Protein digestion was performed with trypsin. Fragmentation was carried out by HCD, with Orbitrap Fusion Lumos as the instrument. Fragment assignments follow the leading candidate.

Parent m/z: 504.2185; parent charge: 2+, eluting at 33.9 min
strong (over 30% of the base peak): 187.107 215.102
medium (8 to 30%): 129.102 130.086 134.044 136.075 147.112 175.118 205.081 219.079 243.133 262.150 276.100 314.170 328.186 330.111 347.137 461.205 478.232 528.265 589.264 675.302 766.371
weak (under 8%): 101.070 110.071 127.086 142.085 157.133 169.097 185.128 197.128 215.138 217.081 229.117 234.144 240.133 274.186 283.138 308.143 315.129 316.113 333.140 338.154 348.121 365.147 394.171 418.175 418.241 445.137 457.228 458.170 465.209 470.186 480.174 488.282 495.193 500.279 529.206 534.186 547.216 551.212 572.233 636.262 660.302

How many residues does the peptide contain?
Its length is 9 residues.

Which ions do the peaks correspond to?
134.044 (y(1)); 205.081 (y(2)); 333.140 (y(3)); 480.174 (y(4)); 551.212 (y(5)); 215.102 (b(2)); 328.186 (b(3)); 457.228 (b(4)); 528.265 (b(5)); 675.302 (b(6)); 315.129 (y(3)-18); 316.113 (y(3)-17); 534.186 (y(5)-17); 187.107 (a(2)); 215.138 (internal-LE-28); 219.079 (internal-AM(+15.99)); 243.133 (internal-LE); 276.100 (internal-M(+15.99)Q); 314.170 (internal-LEA); 330.111 (internal-EAM(+15.99)-18); 347.137 (internal-AM(+15.99)Q); 348.121 (internal-EAM(+15.99)); 418.175 (internal-AM(+15.99)QA); 461.205 (internal-LEAM(+15.99)); 101.070 (imm Q)

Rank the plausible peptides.
DVLEAM(+15.99)QAD
Assignment confidence: 0.99

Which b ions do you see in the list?
b2, b3, b4, b5 and b6.

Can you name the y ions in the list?
y1, y2, y3, y4 and y5.

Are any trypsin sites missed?
None present.

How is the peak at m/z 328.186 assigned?
For m/z 328.186, the assignment is b(3): the first 3 residues (DVL), charge 1+.